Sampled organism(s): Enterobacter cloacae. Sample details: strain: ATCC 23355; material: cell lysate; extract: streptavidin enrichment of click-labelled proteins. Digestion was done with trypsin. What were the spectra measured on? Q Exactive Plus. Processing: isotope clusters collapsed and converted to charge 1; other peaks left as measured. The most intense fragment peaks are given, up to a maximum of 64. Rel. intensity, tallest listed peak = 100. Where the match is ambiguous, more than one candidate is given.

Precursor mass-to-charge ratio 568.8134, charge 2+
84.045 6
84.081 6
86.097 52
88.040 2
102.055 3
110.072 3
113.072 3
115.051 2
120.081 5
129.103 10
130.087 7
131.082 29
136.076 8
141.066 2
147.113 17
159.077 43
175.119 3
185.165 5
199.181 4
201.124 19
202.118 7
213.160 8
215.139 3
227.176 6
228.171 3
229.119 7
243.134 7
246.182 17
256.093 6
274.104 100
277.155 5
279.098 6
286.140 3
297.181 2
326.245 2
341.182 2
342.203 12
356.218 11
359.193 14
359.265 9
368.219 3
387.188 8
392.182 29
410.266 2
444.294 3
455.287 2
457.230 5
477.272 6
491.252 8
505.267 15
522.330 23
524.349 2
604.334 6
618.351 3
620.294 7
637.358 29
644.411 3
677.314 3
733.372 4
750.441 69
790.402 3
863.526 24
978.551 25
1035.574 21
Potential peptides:
- TGDILDYLVK, 99%
Modified residues: none
Precursor mass error: -0.2 ppm
Share of listed intensity explained: 86%
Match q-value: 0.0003
Residues the ladder does not order: none
Fragment matches:
84.045 6 n/a
84.081 6 immonium K-NH3
86.097 52 immonium L/I
88.040 2 immonium D
102.055 3 n/a
110.072 3 n/a
113.072 3 n/a
115.051 2 n/a
120.081 5 n/a
129.103 10 y1-H2O
130.087 7 y1-NH3
131.082 29 a2
136.076 8 immonium Y
141.066 2 b2-H2O
147.113 17 y1
159.077 43 b2
175.119 3 n/a
185.165 5 int. LV-CO
199.181 4 int. IL-CO
201.124 19 int. DI-CO
202.118 7 n/a
213.160 8 int. LV
215.139 3 n/a
227.176 6 int. IL
228.171 3 y2-H2O
229.119 7 int. DI
243.134 7 n/a
246.182 17 y2
256.093 6 b3-H2O
274.104 100 b3
277.155 5 int. YL
279.098 6 int. DY
286.140 3 int. GDI
297.181 2 n/a
326.245 2 n/a
341.182 2 n/a
342.203 12 int. DIL
356.218 11 n/a
359.193 14 a4
359.265 9 y3
368.219 3 n/a
387.188 8 b4
392.182 29 int. LDY
410.266 2 n/a
444.294 3 n/a
455.287 2 n/a
457.230 5 int. DILD
477.272 6 n/a
491.252 8 int. DYLV
505.267 15 int. ILDY
522.330 23 y4
524.349 2 n/a
604.334 6 n/a
618.351 3 n/a
620.294 7 n/a
637.358 29 y5
644.411 3 n/a
677.314 3 n/a
733.372 4 n/a
750.441 69 y6
790.402 3 n/a
863.526 24 y7
978.551 25 y8
1035.574 21 y9